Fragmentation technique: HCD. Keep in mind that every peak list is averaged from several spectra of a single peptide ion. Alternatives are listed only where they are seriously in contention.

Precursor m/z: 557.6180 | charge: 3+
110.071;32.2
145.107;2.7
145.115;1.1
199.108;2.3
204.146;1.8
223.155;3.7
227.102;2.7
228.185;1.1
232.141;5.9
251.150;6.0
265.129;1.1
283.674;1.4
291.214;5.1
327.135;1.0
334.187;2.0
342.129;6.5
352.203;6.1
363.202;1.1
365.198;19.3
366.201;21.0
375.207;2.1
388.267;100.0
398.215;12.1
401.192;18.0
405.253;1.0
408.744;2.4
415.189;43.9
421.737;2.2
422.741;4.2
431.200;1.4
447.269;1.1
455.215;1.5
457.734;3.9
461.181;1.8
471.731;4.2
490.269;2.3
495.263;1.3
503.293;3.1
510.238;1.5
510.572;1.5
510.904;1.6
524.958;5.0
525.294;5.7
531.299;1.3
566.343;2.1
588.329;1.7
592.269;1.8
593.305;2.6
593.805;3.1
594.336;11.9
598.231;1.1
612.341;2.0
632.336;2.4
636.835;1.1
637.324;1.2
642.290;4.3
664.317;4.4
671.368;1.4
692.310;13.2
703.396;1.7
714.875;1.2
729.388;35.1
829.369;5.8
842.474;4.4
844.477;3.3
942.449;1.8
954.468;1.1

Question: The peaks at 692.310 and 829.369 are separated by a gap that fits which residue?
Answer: The two peaks differ by 137.059; this matches histidine (H), residue mass 137.059.

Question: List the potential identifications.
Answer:
- [iTRAQ4plex]-SPS[Phospho]PVHLPEDPK[iTRAQ4plex] (0.98)

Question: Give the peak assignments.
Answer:
- Imm-H, 110.071
- cleaved tag, 145.107
- int(PE-CO), 199.108
- a1, 204.146
- int(HL-CO), 223.155
- int(PE), 227.102
- b1, 232.141
- int(HL), 251.150
- y1, 291.214
- int(PVH), 334.187
- int(PED), 342.129
- y5++, 365.198
- b6-H3PO4++, 366.201
- y2, 388.267
- b3-H3PO4, 398.215
- b6++, 415.189
- y6++, 421.737
- b7-H3PO4++, 422.741
- int(PVHL), 447.269
- int(LPED), 455.215
- int(PS[Phospho]PV), 461.181
- b7++, 471.731
- y7++, 490.269
- b4-H3PO4, 495.263
- y3, 503.293
- p-H3PO4+++, 524.958
- p-H3PO4+++ isotope, 525.294
- y9++, 588.329
- b10-H3PO4++, 593.305
- b10-H3PO4++ isotope, 593.805
- b5-H3PO4, 594.336
- int(PS[Phospho]PVH), 598.231
- y4, 632.336
- b10++, 642.290
- a5, 664.317
- y11-H3PO4++, 671.368
- b5, 692.310
- y5, 729.388
- b6, 829.369
- y6, 842.474
- b7-H3PO4, 844.477
- b7, 942.449

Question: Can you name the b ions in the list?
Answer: b1, b5, b6, b7 and b10.